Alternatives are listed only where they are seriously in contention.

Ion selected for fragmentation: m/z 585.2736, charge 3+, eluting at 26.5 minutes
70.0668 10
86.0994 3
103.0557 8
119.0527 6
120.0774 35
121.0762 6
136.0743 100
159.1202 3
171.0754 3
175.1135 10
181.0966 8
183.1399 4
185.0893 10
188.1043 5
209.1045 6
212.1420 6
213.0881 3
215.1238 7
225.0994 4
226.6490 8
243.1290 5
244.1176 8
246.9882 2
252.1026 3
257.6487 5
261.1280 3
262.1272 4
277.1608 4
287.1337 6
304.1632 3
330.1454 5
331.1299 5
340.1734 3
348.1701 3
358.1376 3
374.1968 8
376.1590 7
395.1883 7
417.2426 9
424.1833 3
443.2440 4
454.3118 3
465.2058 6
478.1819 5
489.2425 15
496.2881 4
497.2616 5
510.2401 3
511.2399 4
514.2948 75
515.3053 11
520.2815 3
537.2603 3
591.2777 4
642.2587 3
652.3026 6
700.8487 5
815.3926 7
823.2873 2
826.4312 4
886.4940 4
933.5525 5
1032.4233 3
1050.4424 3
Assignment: DPYLYYDFYPLER, probability 0.99
Mods: none
Calculated mass: 1752.8035 Da
Fragment assignments: 136.07: immonium Y; 514.29: y4+; 489.24: b4+; 515.31: y4+ iso1; 70.07: immonium P; 175.11: y1+; 185.09: a2+; 417.24: y3+; 815.39: b6+; 376.16: b3+; 652.30: b5+; 287.13: y2-NH3+; 497.26: y4-NH3+; 257.65: y4++; 277.16: internal YL; 496.29: y4-H2O+; 86.10: immonium L/I; 348.17: a3+; 261.13: internal PY; 213.09: b2+; 358.14: b3-H2O+; 304.16: y2+

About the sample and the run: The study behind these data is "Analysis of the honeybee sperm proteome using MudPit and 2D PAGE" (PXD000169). Sample from Apis mellifera. Semen from mature males pooled, sperm pelleted by repeated centrifugation in Hayes solution; trypsin digestion; MudPIT: strong cation exchange then C18 reverse-phase HPLC on Agilent QTOF; 2D PAGE spots on C18 with Agilent ion trap. Cleaved with trypsin.